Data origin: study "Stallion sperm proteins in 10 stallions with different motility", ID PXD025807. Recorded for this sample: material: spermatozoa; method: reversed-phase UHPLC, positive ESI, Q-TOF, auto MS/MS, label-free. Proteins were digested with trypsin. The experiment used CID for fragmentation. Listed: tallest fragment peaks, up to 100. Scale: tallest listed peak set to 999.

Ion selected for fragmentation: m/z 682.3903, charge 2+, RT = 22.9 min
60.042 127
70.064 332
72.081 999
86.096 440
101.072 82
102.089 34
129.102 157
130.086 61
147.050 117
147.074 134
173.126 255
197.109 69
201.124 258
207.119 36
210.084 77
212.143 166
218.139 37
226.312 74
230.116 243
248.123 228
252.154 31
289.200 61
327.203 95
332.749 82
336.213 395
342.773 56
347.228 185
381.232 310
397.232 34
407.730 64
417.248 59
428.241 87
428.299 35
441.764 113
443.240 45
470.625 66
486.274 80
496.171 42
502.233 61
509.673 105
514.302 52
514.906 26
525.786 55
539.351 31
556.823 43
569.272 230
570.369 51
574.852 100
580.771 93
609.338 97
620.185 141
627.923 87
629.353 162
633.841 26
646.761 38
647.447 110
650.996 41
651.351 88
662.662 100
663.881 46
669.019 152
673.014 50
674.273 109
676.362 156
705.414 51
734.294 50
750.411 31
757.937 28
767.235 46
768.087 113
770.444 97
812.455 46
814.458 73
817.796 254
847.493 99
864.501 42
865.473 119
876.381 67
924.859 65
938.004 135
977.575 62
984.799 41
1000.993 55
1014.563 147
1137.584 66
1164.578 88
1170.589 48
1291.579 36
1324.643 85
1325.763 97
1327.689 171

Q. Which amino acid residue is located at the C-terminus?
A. R, that is, arginine.

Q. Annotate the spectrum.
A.
mz,ion
70.064,imm. P
86.096,imm. L/I
173.126,a2
201.124,b2
417.248,y3
514.302,y4
525.786,y9(2+)
651.351,y5
847.493,y7-18
865.473,y7

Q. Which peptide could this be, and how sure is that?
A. SLLNAITHPEIR (95%)